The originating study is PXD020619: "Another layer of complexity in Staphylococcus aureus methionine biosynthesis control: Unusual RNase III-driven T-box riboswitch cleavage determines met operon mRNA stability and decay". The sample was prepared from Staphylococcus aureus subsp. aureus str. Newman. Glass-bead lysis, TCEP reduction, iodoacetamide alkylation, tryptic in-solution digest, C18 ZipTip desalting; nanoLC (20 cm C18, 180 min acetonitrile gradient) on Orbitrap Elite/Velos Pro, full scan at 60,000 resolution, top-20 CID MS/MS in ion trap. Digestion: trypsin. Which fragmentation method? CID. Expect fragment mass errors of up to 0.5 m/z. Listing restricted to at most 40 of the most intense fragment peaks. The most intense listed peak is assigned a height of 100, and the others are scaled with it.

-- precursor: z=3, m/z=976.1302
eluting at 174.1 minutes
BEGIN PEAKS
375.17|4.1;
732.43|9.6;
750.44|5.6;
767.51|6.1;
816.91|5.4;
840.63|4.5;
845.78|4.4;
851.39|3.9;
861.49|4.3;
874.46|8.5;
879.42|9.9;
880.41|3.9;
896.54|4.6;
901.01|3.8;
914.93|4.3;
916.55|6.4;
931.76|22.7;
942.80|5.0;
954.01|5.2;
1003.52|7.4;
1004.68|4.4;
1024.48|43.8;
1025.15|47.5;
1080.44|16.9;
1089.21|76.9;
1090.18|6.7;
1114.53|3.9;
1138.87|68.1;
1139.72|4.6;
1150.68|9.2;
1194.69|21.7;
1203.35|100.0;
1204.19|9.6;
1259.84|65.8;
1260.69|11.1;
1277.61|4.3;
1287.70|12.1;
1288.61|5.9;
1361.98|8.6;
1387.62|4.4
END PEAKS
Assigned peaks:
375.17,y3
732.43,y6
750.44,b7
767.51,y13 2+
816.91,y14 2+
861.49,b8-H2O
874.46,y15 2+
879.42,b8
880.41,b8 iso1
916.55,y8
931.76,y16 2+
1003.52,y9
1004.68,y9 iso1
1024.48,y18 2+
1080.44,y19-H2O 2+ or y19-NH3 2+
1089.21,y19 2+
1138.87,y20 2+
1150.68,y10
1203.35,y21 2+
1259.84,y22 2+
1277.61,b12-NH3
1287.70,y11
1288.61,y11 iso1
1361.98,y24 2+
Likeliest peptide: GFGFIEVEGENDVFVHFSAINQDGYK(+8.01)
Probability correct: 99%
Modifications: a heavy SILAC label on K26
Precursor mass error: -0.4 ppm
Explained intensity: 78%
Species: Staphylococcus aureus